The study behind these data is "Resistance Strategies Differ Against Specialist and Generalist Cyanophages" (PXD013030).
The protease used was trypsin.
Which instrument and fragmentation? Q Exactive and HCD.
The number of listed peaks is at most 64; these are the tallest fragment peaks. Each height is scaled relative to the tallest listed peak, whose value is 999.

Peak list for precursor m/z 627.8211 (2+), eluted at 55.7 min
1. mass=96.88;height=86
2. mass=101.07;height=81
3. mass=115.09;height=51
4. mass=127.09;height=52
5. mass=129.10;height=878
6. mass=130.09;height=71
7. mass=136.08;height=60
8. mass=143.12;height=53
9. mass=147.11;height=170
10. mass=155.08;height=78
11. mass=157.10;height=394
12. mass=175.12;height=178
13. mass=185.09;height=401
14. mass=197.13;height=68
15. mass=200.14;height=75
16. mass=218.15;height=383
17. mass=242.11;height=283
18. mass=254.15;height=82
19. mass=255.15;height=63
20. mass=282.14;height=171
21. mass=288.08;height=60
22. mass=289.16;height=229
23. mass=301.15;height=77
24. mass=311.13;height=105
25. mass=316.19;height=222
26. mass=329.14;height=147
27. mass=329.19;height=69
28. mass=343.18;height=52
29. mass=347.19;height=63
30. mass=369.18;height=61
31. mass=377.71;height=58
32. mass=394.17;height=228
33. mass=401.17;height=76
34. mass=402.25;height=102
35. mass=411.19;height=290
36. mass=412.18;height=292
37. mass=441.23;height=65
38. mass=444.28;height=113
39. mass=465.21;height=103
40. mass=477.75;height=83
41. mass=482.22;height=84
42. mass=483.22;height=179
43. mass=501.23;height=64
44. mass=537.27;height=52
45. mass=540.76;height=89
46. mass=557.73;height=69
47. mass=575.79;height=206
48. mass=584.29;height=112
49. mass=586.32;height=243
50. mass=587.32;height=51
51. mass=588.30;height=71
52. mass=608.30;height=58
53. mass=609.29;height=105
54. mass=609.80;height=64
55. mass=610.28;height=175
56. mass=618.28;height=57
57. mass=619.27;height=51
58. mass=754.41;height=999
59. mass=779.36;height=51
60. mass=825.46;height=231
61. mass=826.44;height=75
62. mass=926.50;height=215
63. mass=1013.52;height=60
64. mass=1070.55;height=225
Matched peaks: 147.11 [y1 +K], 218.15 [y2 +A], 586.32 [y6], 329.19 [y7^2 +A], 754.41 [y8 +P], 377.71 [y8^2], 825.46 [y9 +A], 926.50 [y10 +T], 1013.52 [y11 +S], 1070.55 [y12 +G], 185.09 [b2 +[Delta:H(2)C(2)]-SA], 242.11 [b3 +G], 329.14 [b4 +S], 501.23 [b6 +TA], 129.10 [y1-H2O], 130.09 [y1-NH3], 200.14 [y2-H2O], 311.13 [b4-H2O], 412.18 [b5-H2O], 483.22 [b6-H2O], 157.10 [a2], 301.15 [a4], 537.27 [internal-PAPEAA]
Top candidate: [Delta:H(2)C(2)]-SAGSTAPAPEAAAK 0.70; alternatively anything else 0.30